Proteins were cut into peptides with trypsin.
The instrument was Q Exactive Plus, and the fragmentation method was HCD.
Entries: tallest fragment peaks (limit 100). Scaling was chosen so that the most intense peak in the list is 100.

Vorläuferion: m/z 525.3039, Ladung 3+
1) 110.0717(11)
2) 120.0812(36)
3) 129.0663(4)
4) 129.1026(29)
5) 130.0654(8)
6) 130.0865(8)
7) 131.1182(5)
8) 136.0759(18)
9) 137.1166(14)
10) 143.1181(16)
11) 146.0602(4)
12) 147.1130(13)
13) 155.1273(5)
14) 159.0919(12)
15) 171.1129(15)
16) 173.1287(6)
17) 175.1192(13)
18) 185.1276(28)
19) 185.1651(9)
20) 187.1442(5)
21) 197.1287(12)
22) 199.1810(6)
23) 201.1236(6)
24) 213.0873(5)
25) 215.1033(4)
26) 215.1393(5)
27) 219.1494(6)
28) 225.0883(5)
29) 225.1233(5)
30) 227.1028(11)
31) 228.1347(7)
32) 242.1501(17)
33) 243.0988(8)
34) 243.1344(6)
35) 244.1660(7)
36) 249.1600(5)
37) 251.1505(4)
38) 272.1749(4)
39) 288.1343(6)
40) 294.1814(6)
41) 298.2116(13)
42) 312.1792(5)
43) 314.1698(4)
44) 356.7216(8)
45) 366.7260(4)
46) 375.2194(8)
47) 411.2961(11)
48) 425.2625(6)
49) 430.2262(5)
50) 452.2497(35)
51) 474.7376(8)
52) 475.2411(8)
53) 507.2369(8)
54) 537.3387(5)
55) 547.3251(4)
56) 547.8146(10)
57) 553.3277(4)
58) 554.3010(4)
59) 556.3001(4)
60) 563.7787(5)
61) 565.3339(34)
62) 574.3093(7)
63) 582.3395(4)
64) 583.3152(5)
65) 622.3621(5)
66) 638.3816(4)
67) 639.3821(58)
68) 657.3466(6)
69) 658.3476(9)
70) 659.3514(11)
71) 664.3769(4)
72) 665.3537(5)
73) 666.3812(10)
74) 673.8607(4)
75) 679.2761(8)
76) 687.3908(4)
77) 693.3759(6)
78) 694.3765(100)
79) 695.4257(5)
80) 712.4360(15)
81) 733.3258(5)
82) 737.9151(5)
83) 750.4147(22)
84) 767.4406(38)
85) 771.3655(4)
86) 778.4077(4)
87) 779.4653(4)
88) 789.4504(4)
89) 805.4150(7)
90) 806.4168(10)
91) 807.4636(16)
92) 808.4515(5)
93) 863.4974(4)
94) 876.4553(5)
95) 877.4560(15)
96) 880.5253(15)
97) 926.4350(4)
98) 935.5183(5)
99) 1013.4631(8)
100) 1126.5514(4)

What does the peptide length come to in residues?
13 residues.

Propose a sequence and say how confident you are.
R[+10.0083]VGELELQNNLLR[+10.0083] - confident, 99%

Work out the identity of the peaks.
y1 185.1276
b2-17 249.1600
y2 298.2116
y3 411.2961
b4 452.2497
a5 537.3387
b5-18 547.3251
b5 565.3339
y5 639.3821
a6 666.3812
b6 694.3765
y6-17 750.4147
y6 767.4406
a7 779.4653
b7-18 789.4504
b7 807.4636
y7-17 863.4974
y7 880.5253
b8 935.5183